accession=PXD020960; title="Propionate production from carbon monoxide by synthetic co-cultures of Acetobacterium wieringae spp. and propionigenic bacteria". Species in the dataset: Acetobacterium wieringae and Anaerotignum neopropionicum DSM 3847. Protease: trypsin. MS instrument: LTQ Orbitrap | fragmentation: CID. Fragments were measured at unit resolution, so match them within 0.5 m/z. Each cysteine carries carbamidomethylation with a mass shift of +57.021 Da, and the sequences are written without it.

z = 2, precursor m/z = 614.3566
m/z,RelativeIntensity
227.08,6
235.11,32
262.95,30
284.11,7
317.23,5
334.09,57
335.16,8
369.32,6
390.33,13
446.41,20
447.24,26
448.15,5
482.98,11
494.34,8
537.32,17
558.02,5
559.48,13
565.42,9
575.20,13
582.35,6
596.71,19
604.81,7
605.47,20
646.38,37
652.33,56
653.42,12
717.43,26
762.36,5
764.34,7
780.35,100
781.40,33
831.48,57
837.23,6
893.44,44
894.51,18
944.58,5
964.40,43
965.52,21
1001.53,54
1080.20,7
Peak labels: 227.08 b2, 284.11 b3, 317.23 y3, 369.32 a4, 446.41 y4, 494.34 b5-17, 558.02 y11(2+), 559.48 y5, 565.42 b6-17, 582.35 b6, 605.47 prec-18(2+), 646.38 y6, 717.43 y7, 831.48 y8, 944.58 y9, 1001.53 y10
Peptide matches:
- LLGLNASIEAAR (almost certain)
Modifications: none; Elemental formula: C53H94N16O17; Calculated mass: 1226.6983 Da; Mass error: +0.3 ppm; Explained intensity: 32%; Bond coverage: 9 of 11